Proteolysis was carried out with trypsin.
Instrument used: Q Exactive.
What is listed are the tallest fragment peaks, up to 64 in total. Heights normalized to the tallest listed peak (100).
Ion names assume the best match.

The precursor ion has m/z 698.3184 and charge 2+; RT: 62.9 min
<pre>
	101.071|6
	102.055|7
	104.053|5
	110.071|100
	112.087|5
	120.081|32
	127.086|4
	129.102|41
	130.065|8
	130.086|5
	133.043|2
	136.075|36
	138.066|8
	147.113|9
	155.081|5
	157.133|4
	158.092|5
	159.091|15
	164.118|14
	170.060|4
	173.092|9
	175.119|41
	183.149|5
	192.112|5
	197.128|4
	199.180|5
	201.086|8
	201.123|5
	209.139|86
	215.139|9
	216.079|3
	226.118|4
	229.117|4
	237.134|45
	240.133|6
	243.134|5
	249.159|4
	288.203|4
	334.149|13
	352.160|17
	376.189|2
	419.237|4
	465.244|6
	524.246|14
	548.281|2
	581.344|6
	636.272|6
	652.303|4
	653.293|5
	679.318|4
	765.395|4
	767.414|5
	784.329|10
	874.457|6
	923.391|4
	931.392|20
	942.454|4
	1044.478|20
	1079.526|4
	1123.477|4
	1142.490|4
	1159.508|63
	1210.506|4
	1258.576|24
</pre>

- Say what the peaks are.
  y1 +R	175.119
y4 +SFD	524.246
y5 +E	653.293
y6 +M	784.329
y7 +F	931.392
y8 +I	1044.478
y9 +D	1159.508
y10 +V	1258.576
b2 +HV	237.134
b3 +D	352.160
b4 +I	465.244
y1-NH3	158.092
y9-NH3	1142.490
b3-H2O	334.149
a2	209.139
internal DI-CO	201.123
internal DI	229.117
internal DIF	376.189
imm. E	102.055
imm. M	104.053
imm. H	110.071
imm. R-NH3	112.087
imm. F	120.081

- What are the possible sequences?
  HVDIFMESFDR
Probability: 90%

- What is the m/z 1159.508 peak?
  m/z 1159.508 = y9; the last 9 residues (DIFMESFDR), charge 1+.